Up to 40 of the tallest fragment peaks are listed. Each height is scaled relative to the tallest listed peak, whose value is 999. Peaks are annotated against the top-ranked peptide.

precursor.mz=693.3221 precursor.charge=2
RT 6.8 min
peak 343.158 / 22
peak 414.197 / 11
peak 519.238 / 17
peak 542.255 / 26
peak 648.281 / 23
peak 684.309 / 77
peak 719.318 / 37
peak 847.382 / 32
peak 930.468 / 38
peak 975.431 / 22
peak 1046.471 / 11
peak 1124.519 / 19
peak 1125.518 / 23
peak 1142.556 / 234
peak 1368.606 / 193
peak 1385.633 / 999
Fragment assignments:
mz,ion
930.468,y(7)
1142.556,y(9) +PD
1125.518,y(9)-17
684.309,precursor-18^2
1385.633,precursor
Call: QDPDQDRDLQR - 0.60
Neutral mass: 1384.630 Da

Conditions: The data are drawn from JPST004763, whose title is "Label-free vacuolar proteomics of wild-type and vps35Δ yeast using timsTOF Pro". Derived from Saccharomyces cerevisiae. Experimental condition: strain: BY4741; material: isolated vacuoles; genotype: vps35 deletion; time: stationary phase. Protein cleavage by trypsin. MS used: timsTOF Pro.